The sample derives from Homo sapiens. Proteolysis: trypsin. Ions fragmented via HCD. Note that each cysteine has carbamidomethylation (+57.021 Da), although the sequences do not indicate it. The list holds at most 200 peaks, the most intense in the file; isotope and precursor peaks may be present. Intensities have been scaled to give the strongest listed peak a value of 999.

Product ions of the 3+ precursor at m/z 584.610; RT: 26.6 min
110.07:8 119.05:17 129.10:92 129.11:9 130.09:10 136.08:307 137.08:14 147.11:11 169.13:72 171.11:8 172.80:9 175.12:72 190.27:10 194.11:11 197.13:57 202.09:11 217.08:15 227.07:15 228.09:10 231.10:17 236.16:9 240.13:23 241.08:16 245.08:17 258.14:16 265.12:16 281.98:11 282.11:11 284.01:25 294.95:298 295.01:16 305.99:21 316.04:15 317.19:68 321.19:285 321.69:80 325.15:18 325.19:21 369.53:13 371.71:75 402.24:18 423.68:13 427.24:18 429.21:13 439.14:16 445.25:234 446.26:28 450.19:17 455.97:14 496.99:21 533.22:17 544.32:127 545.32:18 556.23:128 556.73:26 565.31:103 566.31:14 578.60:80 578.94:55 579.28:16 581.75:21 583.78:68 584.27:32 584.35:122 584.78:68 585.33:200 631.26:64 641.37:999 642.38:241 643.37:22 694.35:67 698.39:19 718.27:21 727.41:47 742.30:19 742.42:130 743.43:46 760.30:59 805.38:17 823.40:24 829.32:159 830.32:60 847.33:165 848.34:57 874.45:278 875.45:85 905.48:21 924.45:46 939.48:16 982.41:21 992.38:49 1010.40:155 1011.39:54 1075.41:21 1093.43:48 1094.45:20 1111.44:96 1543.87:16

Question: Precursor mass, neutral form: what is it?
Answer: 1750.808 Da, where the mass equals 3 times (m/z − 1.00728).

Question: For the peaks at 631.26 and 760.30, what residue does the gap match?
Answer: That is a gap of 129.04, so it matches glutamate (E) (residue mass 129.04).

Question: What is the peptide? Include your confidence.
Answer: KEEEDESYTPVQAAR (confident, 99%)

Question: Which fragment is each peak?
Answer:
136.08	imm(Y)
137.08	imm(Y) 13C
169.13	int. PV-CO
175.12	y1+
197.13	int. PV
217.08	int. ES
227.07	int. ED-H2O
240.13	b2-H2O+
245.08	int. ED
258.14	b2+
265.12	int. YT
317.19	y3+
321.19	y6++
321.69	y6++ 13C
325.19	int. PVQ
371.71	y7++
427.24	y4-H2O+
445.25	y4+
446.26	y4+ 13C
544.32	y5+
545.32	y5+ 13C
556.23	b9++
556.73	b9++ 13C
578.60	p-H2O+++
578.94	p-H2O+++ 13C
579.28	p-H2O+++ 13C2
631.26	b5+
641.37	y6+
642.38	y6+ 13C
742.42	y7+
743.43	y7+ 13C
760.30	b6+
829.32	b7-H2O+
830.32	b7-H2O+ 13C
847.33	b7+
848.34	b7+ 13C
905.48	y8+
992.38	b8-H2O+
1010.40	b8+
1011.39	b8+ 13C
1093.43	b9-H2O+
1111.44	b9+